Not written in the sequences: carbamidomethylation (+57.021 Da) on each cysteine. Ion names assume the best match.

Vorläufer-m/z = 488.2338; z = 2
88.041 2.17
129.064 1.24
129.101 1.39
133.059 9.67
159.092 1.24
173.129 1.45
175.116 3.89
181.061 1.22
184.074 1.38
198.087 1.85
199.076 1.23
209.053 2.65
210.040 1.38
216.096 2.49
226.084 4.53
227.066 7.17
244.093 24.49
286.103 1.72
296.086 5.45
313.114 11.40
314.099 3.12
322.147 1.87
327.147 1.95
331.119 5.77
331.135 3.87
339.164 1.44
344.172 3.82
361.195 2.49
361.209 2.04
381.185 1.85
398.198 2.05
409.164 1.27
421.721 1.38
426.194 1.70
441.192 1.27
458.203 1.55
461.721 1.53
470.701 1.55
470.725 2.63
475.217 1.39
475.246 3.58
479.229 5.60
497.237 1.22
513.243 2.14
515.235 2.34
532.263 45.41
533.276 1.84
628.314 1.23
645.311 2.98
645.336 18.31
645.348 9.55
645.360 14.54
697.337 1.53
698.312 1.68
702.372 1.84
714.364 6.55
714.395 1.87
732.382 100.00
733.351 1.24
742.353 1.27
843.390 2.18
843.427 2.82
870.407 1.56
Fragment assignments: 88.041 (a1), 159.092 (W immonium), 175.116 (y1), 216.096 (a2), 226.084 (b2-18), 227.066 (b2-17), 244.093 (b2), 313.114 (b3-18), 314.099 (b3-17), 331.119 (b3), 344.172 (y2-17), 361.195 (y2), 421.721 (y7-18^2), 426.194 (b4-18), 475.246 (y3), 479.229 (parent-18^2), 515.235 (y4-17), 532.263 (y4), 628.314 (y5-17), 645.348 (y5), 714.364 (y6-18), 732.382 (y6), 843.427 (y7-17)
Interpretation: DQSLGNWR 0.99
Chemical formula: C41H62N14O14; Theoretical neutral mass: 974.4570 Da; Mass error: -4.0 ppm; Share of listed intensity explained: 69%; Bonds covered: 6 of 7; Protein match: Lamin-B2 (LMNB2, Q03252); Protein positions: 495-502; Taxon: Homo sapiens

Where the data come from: Sample from Homo sapiens. Digest: trypsin. Data were collected on TripleTOF 5600.